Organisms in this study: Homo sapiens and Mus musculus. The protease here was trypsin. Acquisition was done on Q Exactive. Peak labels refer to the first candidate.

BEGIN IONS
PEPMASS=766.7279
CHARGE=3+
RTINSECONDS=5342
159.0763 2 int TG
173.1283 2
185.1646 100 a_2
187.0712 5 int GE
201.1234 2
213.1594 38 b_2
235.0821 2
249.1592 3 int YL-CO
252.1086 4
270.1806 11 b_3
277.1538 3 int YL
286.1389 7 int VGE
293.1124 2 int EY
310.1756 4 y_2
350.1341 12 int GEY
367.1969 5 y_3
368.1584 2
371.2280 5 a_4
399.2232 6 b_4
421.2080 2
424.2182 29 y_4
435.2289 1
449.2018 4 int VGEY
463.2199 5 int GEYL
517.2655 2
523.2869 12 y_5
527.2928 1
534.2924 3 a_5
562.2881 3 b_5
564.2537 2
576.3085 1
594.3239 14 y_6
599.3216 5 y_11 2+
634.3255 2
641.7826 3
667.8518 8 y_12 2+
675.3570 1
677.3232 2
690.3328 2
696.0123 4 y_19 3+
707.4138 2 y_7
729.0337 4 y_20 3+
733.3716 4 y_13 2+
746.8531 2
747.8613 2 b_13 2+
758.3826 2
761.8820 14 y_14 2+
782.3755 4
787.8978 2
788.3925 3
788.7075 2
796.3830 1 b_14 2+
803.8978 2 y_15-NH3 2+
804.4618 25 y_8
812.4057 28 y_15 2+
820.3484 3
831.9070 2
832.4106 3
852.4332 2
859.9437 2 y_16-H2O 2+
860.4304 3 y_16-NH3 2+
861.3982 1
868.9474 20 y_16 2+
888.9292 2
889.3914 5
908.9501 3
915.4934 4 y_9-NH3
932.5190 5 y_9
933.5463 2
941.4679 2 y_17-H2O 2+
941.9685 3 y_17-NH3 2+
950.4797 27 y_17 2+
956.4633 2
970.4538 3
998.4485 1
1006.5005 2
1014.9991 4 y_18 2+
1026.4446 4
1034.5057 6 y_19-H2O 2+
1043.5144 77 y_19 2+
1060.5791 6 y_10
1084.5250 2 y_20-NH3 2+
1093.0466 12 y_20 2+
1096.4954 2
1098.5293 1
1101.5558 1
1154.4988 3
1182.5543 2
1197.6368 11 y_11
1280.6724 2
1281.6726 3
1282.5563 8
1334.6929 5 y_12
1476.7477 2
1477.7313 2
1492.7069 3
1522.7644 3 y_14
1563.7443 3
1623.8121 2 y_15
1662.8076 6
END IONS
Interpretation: IVGEYLTGMHHQQPIAVGGYK
Certainty: 99%
Modified residues: none | Monoisotopic mass: 2297.1627 Da | Precursor mass error: -0.3 ppm | Share of listed intensity explained: 82% | Precursor neutral mass: 2297.162 Da | Stretches of unproven order: Y20-K21